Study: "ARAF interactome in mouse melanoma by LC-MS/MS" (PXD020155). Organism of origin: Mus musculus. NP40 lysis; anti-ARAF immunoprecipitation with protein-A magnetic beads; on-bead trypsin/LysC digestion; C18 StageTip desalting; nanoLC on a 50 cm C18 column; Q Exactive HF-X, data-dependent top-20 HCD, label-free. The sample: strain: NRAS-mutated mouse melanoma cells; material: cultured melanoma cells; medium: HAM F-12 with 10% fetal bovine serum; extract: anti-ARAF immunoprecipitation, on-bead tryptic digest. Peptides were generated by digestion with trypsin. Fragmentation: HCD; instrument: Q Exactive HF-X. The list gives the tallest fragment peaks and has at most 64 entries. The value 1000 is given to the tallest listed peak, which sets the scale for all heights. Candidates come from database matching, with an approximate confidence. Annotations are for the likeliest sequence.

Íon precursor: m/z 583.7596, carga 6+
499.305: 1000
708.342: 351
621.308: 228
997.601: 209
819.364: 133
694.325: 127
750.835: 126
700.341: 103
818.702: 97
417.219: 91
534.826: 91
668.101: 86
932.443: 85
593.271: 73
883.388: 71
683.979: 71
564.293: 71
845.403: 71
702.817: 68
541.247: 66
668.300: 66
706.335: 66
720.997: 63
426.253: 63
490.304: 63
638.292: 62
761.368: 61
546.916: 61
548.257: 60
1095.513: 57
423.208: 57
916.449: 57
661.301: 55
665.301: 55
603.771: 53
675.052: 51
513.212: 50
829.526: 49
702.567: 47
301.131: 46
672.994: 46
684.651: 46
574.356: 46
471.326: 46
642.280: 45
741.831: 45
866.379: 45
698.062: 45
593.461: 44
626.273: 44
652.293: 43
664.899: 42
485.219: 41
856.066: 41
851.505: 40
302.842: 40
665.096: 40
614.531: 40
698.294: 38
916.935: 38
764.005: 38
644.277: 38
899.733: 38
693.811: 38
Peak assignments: 417.22: y4 | 423.21: y8^2+ | 548.26: y10^2+ | 564.29: y5 | 603.77: y11-17^2+ | 621.31: y6 | 638.29: y17^3+ | 683.98: y18^3+ | 693.81: y12^2+ | 708.34: y7 | 741.83: y14-18^2+ | 750.84: y14^2+ | 818.70: y21^3+ | 819.36: y15^2+ | 845.40: y8 | 883.39: y16^2+ | 932.44: y9 | 1095.51: y10
Rank 1: GSQTYHQGGQFEQHFQHGGYQYSHSGFGQGR
Confidence: fairly high
Alternatives: n/a
Mods: none | Monoisotopic mass: 3496.5107 Da | Mass error: +0.9 ppm | Matched intensity: 33% | Backbone bonds with an ion: 14 of 30 | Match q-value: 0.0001